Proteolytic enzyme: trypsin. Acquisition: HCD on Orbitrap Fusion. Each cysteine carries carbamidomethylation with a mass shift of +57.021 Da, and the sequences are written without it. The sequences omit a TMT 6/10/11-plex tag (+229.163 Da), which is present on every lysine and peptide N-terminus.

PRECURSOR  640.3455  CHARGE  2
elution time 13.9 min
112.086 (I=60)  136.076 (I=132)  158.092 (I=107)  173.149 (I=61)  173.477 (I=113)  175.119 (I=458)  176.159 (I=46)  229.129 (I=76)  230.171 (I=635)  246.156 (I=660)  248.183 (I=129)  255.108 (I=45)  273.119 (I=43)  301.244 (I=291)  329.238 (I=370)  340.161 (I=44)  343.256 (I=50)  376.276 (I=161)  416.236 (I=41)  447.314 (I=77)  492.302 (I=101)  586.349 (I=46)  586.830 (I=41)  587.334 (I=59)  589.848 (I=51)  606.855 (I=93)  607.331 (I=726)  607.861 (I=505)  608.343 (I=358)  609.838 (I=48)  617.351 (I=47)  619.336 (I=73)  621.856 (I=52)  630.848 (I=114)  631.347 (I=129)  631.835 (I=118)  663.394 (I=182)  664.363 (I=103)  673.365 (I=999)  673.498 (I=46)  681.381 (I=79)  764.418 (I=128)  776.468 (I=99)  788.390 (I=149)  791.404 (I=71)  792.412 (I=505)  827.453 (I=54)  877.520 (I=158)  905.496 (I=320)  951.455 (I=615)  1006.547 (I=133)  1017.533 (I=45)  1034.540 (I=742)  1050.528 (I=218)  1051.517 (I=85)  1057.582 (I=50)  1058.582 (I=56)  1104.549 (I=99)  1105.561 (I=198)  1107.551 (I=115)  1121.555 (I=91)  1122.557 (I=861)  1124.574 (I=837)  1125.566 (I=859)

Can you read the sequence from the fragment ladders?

Since the precursor at m/z 640.3455 has charge 2+, its neutral mass is 1278.676 Da.

The y series goes from the C-terminus, and its starting value is water plus a proton (19.018):
y1 175.119: +156.101 = R
y2 246.156: +71.037 = A
y 673.365: +427.209 = unidentified residues
y 788.390: +115.025 = D
y 951.455: +163.065 = Y
Beyond the last y ion, up to the whole peptide (MH+): 328.23 = V with the terminal +229.16

The b ions, taken from the N-terminus, build up from a proton (1.007):
b1 329.238: +328.231 = V with the terminal +229.16
b2 492.302: +163.064 = Y
b3 607.331: +115.029 = D
b5 792.412: +185.081 = tentatively A + N, or G + Q, order unknown
b6 905.496: +113.084 = L/I
b7 1034.540: +129.044 = E
Beyond the last b ion, up to the whole peptide (MH+, less water): 227.13 = tentatively A + R, or L/I + N, or Q + V, order unknown

Together the steps give VYD<gap 185.081>LEAR, with each open stretch written as its mass. Mass does not tell L from I, so L stands for either.

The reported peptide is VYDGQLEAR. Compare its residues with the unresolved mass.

The gap of 185.081 is GQ, calculated 185.080.
Its calculated mass is 1278.677 Da, and the precursor gives 1278.676.

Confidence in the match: 0.99
Interpreted peaks:
- immonium R-NH3, 112.086
- immonium Y, 136.076
- y1-NH3, 158.092
- y1, 175.119
- y2-NH3, 229.129
- intact tag, 230.171
- y2, 246.156
- a1, 301.244
- b1, 329.238
- b2, 492.302
- b3, 607.331
- precursor-H2O++, 631.347
- precursor-NH3++, 631.835
- y6, 673.365
- a5, 764.418
- y7, 788.390
- b5, 792.412
- b6, 905.496
- y8, 951.455
- a7, 1006.547
- b7, 1034.540